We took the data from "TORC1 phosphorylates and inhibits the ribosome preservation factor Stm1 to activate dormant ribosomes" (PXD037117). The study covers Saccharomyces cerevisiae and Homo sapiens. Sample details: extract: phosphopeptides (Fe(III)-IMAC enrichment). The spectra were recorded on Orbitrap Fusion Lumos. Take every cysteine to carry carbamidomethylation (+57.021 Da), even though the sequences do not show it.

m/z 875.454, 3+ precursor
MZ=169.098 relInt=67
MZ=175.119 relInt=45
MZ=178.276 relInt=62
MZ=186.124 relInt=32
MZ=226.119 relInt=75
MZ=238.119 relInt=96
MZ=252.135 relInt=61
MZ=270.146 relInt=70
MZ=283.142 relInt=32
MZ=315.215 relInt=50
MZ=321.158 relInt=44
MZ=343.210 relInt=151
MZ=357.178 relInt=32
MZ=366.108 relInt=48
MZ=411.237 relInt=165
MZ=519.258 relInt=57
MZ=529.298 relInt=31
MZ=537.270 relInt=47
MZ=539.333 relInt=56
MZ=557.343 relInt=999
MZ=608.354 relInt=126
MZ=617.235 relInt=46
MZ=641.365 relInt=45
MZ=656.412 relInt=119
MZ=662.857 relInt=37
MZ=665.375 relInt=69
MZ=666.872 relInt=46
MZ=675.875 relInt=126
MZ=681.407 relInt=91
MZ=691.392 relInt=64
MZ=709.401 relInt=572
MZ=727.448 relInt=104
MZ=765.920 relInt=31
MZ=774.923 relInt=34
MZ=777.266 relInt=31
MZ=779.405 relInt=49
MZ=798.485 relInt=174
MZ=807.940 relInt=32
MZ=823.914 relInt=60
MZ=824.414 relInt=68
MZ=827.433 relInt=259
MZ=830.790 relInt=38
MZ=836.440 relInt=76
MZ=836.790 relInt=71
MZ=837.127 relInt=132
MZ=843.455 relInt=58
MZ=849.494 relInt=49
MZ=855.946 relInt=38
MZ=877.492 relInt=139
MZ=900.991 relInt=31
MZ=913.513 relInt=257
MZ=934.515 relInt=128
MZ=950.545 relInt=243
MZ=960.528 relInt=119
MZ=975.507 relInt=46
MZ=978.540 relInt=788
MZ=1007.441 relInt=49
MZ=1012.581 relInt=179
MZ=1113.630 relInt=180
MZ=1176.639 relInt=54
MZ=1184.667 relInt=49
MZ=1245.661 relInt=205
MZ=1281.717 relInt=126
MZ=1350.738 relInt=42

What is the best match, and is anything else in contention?
RSVPPATPATPTS(ph)PATVDAAVPGAGKK - 99%

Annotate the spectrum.
557.343 = y6, 656.412 = y7 +V, 727.448 = y8 +A, 798.485 = y9 +A, 913.513 = y10 +D, 1012.581 = y11 +V, 1113.630 = y12 +T, 1184.667 = y13 +A, 1281.717 = y14 +P, 641.365 = y14(2+), 823.914 = y17(2+) +PTS(ph), 343.210 = b3 +RSV, 608.354 = b6 +PPA, 709.401 = b7 +T, 877.492 = b9 +PA, 978.540 = b10 +T, 1176.639 = b12 +PT, 1350.738 = y15-H3PO4, 675.875 = y15-H3PO4(2+), 774.923 = y17-H3PO4(2+), 691.392 = b7-H2O, 960.528 = b10-H2O, 529.298 = b11-H2O(2+), 1245.661 = b13-H3PO4, 315.215 = a3, 681.407 = a7, 849.494 = a9, 950.545 = a10, 169.098 = PA internal, 186.124 = GK internal, 226.119 = PGA internal, 252.135 = PAT-H2O internal, 270.146 = PAT internal, 283.142 = PGAG internal, 357.178 = VDAA internal, 366.108 = PTS(ph) internal, 411.237 = PGAGK internal, 824.414 = y17(2+) 13C

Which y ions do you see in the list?
y6, y7, y8, y9, y10, y11, y12, y13, y14 and y17.